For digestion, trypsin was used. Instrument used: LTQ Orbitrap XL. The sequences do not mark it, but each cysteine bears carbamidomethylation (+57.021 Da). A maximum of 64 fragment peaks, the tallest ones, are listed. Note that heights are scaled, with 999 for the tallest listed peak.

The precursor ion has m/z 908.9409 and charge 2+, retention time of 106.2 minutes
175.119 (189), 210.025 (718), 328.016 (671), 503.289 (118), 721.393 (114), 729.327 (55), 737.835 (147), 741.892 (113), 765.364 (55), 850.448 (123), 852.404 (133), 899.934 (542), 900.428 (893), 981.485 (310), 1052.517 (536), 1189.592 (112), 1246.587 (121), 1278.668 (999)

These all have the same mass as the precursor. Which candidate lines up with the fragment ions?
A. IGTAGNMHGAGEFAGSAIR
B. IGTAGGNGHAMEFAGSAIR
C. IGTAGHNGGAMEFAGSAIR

(B)

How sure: high
Peak labels: 175.119 is y1, 503.289 is y5, 721.393 is y7, 850.448 is y8, 981.485 is y9, 1052.517 is y10, 1189.592 is y11, 1246.587 is y12, 737.835 is y15++, 852.404 is y18++, 765.364 is b9, 729.327 is y15-NH3++, 899.934 is p-H2O++, 900.428 is p-NH3++